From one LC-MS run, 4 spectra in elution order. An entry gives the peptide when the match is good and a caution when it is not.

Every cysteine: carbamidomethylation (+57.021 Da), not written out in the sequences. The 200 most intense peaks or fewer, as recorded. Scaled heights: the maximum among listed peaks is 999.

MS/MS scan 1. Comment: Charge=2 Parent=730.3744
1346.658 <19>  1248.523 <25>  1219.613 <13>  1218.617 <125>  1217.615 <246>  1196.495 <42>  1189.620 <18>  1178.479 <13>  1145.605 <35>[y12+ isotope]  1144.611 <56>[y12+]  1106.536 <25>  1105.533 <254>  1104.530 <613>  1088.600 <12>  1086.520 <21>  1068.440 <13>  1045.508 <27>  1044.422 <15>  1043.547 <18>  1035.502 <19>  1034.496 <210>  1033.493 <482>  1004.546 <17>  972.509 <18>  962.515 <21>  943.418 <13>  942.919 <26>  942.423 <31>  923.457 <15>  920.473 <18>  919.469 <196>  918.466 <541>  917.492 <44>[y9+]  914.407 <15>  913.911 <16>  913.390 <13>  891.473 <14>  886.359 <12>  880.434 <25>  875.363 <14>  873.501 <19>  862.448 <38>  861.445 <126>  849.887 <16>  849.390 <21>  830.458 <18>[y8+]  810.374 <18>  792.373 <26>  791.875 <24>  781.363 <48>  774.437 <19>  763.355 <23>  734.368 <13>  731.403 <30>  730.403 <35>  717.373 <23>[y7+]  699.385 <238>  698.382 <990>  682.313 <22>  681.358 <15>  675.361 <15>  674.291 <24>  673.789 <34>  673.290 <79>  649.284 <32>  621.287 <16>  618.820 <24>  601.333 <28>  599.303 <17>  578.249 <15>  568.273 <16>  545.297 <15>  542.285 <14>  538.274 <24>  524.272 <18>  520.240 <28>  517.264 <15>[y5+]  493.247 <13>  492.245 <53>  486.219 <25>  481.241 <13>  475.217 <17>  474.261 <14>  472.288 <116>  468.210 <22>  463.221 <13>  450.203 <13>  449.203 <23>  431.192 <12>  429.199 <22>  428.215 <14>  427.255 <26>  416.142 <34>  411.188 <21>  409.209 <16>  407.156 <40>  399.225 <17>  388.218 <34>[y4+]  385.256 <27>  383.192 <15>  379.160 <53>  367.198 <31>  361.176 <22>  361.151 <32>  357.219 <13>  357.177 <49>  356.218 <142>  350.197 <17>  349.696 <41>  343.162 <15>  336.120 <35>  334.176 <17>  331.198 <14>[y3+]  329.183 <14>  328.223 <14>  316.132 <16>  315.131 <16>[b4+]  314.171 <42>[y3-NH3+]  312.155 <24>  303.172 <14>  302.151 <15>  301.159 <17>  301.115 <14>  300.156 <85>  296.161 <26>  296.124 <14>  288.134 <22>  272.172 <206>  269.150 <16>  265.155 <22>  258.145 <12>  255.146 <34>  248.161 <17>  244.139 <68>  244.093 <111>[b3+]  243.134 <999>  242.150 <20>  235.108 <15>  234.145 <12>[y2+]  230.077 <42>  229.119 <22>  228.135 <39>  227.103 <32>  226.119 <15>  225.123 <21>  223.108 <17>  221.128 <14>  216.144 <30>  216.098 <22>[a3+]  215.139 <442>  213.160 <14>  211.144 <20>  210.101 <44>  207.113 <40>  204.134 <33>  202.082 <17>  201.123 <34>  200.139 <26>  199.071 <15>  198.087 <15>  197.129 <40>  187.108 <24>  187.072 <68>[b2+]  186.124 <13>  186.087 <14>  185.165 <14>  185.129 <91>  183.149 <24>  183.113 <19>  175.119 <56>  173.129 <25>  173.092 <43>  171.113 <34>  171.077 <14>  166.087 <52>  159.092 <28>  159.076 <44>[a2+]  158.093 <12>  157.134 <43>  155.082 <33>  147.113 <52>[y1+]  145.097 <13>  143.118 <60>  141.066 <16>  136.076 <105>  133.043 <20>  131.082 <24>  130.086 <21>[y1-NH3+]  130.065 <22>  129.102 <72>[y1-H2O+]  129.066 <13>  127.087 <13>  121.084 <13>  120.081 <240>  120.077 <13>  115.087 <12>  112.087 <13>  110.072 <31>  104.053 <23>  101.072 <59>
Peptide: DAGAGGLSLSIEGPSK at M+1, probability 30%

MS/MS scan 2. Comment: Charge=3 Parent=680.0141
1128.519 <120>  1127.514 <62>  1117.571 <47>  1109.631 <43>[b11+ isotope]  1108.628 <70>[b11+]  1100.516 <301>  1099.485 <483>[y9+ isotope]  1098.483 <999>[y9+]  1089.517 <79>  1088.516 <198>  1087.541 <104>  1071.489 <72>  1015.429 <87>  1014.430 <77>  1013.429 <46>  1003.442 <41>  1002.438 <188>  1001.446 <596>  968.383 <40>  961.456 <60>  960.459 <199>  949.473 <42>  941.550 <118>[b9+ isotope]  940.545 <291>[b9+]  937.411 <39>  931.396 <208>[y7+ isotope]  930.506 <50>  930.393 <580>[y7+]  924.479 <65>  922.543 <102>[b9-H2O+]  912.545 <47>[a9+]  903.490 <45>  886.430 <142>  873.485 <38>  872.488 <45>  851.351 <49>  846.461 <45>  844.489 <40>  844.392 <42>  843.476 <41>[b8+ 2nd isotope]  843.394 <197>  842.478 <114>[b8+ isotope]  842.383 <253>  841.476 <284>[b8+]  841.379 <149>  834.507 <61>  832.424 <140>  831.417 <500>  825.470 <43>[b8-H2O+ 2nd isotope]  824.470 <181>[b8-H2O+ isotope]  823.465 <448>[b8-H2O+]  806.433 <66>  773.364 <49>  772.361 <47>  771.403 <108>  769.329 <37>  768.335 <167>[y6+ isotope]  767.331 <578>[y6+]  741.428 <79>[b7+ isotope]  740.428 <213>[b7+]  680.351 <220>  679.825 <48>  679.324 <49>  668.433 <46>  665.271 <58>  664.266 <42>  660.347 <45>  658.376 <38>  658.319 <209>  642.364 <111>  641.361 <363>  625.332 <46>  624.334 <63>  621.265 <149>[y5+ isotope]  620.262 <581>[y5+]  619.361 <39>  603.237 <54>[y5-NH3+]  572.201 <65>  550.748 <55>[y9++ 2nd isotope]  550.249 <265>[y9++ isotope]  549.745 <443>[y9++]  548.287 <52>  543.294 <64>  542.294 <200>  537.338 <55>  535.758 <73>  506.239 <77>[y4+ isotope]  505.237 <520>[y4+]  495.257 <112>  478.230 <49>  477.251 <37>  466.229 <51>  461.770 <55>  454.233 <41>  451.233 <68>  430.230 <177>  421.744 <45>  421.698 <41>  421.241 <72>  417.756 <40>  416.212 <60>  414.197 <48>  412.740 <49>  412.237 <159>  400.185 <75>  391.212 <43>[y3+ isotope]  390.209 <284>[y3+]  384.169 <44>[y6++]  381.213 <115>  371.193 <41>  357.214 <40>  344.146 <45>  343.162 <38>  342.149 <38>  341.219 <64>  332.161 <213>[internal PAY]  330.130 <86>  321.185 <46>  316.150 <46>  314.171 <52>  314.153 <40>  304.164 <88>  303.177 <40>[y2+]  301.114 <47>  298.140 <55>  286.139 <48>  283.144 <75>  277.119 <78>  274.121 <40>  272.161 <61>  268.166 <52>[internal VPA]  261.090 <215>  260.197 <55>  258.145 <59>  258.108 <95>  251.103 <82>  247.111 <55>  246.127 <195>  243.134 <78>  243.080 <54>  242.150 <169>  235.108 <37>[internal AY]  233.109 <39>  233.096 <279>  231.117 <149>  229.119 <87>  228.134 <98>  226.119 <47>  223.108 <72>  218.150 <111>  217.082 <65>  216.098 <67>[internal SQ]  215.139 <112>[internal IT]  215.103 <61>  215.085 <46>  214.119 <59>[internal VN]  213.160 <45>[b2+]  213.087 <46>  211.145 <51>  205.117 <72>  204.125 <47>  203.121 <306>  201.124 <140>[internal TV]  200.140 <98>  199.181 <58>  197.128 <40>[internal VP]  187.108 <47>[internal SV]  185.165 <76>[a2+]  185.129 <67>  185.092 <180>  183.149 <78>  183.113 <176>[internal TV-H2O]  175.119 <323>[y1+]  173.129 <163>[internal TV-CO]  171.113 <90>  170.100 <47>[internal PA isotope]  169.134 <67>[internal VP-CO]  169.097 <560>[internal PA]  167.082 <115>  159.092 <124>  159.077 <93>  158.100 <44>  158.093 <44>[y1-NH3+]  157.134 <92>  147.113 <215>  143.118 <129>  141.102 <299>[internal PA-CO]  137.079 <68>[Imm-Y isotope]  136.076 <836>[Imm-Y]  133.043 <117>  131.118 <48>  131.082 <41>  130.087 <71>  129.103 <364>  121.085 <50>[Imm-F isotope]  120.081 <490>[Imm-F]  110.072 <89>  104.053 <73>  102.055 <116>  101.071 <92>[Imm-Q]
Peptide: LVNNSVITVPAYFN[+0.9840]DSQR, probability 98%
Backbone bonds with an ion: 11 of 17

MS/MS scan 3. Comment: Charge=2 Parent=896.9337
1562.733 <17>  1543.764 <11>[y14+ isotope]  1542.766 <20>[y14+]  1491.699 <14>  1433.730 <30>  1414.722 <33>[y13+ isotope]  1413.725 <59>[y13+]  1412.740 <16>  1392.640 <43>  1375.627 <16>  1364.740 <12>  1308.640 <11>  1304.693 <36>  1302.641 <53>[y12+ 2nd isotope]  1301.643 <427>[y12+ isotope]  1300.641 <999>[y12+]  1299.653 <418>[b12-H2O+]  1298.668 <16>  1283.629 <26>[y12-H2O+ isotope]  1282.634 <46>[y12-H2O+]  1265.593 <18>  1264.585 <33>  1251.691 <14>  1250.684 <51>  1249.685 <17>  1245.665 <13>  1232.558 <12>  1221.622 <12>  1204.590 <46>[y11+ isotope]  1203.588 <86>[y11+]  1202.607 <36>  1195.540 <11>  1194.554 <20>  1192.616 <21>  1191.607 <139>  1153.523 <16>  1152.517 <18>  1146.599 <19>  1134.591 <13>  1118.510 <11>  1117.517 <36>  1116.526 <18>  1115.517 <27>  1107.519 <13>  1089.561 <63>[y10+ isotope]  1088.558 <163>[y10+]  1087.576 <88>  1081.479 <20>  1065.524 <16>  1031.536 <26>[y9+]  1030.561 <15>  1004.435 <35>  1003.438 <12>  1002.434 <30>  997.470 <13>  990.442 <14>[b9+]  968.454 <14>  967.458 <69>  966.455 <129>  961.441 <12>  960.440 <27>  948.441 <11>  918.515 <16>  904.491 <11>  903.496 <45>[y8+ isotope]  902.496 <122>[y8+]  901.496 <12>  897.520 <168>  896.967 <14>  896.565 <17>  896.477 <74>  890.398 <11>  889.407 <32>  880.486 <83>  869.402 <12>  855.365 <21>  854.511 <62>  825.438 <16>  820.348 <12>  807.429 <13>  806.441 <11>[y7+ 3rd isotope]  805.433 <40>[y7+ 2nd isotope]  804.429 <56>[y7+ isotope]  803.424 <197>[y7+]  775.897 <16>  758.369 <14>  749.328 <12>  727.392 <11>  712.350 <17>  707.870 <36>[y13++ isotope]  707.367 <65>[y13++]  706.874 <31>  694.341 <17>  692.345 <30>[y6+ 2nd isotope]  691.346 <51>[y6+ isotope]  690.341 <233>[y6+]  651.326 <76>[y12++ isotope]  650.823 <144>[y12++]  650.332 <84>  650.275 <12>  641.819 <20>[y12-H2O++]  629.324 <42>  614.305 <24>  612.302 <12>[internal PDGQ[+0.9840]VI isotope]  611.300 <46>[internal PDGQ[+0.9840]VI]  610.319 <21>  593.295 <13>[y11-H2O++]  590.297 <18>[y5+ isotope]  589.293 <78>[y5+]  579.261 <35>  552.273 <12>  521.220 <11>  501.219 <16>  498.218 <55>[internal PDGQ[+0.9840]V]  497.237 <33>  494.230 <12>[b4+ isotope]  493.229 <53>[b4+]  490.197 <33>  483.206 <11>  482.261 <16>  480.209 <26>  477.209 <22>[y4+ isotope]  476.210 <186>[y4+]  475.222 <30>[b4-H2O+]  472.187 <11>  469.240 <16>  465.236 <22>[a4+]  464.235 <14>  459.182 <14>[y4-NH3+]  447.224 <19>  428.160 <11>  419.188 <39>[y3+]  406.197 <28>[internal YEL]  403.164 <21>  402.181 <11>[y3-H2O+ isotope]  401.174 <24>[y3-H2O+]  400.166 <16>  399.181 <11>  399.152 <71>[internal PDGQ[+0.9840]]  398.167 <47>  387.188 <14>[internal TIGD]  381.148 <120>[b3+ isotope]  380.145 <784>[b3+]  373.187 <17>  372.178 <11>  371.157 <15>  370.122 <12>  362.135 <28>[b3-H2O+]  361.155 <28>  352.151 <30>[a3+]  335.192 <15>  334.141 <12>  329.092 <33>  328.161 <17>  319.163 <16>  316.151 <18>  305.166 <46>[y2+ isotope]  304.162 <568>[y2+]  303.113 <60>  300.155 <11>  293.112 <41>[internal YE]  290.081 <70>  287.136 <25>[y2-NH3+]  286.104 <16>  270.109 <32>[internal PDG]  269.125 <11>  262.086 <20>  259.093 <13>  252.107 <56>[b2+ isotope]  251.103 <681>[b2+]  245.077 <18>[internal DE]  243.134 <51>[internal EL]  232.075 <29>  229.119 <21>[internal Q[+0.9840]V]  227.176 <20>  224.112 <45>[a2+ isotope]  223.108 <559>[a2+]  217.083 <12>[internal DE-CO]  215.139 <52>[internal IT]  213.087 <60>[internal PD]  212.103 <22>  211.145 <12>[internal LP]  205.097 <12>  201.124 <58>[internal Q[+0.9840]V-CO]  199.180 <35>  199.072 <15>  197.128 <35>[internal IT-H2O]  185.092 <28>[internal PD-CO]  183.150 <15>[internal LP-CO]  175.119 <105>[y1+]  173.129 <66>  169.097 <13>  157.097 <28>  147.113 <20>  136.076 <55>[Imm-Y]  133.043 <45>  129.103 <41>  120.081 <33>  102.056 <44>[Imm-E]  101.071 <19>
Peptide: SYELPDGQ[+0.9840]VITIGDER, probability 99%
Backbone bonds with an ion: 14 of 15

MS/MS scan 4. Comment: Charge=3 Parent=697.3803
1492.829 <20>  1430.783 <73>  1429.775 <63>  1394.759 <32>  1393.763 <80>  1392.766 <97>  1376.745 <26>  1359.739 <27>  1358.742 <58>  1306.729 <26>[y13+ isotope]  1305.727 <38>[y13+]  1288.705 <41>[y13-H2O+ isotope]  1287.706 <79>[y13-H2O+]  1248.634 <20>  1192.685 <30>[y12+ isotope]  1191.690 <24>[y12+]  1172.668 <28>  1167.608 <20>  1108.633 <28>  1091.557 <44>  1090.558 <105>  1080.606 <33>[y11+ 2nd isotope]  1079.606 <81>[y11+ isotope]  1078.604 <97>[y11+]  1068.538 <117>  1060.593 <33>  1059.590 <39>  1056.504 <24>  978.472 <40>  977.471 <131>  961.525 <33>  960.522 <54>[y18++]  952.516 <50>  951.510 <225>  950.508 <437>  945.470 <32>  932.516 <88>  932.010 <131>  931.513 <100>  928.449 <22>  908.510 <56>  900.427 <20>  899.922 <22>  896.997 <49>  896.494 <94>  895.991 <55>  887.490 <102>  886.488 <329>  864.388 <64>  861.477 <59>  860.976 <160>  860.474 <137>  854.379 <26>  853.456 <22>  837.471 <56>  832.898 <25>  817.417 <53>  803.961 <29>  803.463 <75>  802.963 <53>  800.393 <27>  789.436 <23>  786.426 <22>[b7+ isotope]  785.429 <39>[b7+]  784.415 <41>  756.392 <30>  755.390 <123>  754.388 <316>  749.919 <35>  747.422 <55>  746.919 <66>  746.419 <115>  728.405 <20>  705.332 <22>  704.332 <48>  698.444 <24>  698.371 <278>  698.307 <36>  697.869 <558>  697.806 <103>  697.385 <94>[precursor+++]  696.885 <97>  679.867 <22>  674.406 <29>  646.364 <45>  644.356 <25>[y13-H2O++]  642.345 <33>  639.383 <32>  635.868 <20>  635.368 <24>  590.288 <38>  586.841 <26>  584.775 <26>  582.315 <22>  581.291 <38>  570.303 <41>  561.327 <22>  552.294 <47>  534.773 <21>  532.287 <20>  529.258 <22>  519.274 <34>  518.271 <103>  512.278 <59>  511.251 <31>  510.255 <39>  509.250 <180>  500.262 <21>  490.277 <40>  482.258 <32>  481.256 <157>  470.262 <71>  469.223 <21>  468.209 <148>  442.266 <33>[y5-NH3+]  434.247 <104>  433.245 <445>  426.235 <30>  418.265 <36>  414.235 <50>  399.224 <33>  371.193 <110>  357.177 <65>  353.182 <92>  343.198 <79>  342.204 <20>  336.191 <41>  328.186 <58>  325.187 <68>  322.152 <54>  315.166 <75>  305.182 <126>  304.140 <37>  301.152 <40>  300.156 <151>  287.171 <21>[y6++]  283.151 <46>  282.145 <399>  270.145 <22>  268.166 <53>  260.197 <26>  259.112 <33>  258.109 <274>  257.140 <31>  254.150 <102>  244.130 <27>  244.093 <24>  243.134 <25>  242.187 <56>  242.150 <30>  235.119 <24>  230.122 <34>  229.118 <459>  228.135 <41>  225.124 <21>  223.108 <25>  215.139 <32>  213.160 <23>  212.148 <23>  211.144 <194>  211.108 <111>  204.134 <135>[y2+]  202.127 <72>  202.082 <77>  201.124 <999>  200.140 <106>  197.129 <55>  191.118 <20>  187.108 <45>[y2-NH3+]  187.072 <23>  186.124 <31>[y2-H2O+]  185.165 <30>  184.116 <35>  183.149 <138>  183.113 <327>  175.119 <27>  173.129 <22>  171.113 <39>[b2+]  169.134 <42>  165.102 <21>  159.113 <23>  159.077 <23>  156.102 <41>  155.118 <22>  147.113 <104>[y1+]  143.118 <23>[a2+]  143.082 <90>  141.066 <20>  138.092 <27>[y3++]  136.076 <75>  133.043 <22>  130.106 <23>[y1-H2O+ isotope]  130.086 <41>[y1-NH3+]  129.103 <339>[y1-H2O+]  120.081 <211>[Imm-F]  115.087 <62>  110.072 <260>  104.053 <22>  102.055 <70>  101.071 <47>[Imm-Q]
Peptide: AVN[+0.9840]QDKKNILFSGTNIAAGK, probability 35% or AVNQ[+0.9840]DKKNILFSGTNIAAGK, probability 5%

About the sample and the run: Protein cleavage by trypsin. Data were collected on Q Exactive HF.